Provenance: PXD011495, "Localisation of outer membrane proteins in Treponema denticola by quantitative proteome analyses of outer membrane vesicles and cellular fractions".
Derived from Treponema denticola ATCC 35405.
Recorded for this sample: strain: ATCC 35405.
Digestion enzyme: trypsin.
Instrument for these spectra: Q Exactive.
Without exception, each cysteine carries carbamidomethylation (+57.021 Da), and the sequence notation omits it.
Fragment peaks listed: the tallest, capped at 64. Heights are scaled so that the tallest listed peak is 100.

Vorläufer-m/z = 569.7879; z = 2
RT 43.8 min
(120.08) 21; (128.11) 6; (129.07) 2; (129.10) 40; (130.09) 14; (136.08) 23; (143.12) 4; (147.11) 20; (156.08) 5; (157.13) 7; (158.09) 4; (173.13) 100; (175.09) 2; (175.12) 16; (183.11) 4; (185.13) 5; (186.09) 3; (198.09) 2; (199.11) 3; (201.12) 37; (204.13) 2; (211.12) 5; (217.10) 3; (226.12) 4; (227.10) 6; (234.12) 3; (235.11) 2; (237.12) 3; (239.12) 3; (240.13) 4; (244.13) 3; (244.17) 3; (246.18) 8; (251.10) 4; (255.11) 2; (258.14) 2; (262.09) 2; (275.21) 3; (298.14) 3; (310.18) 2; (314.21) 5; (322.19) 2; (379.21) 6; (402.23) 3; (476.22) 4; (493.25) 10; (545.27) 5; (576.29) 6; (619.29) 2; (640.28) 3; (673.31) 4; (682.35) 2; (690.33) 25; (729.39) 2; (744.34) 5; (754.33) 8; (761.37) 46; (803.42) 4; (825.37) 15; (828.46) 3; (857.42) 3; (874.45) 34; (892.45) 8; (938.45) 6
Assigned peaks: 175.12 is y1 +R | 322.19 is y2 +F | 379.21 is y3 +G | 493.25 is y4 +N | 640.28 is y5 +M(ox) | 754.33 is y6 +N | 825.37 is y7 +A | 938.45 is y8 +I | 201.12 is b2 +SI | 314.21 is b3 +I | 158.09 is y1-NH3 | 476.22 is y4-NH3 | 576.29 is y5-CH4SO | 690.33 is y6-CH4SO | 761.37 is y7-CH4SO | 874.45 is y8-CH4SO | 183.11 is b2-H2O | 173.13 is a2 | 157.13 is internal-IA-CO | 185.13 is internal-IA | 186.09 is internal-AN | 262.09 is internal-NM(ox) | 120.08 is F immonium
Potential peptides: {"SIIANM(ox)NGFR": "99%"}
PTMs: oxidation on M6
Formula: C48H79N15O15S
Mass error: +1.0 ppm
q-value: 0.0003
From protein: LemA family protein (TDE_0955, Q73P44)
Position in protein: 174-183
Organism: Treponema denticola
Residues whose order the peaks leave open: S1-I2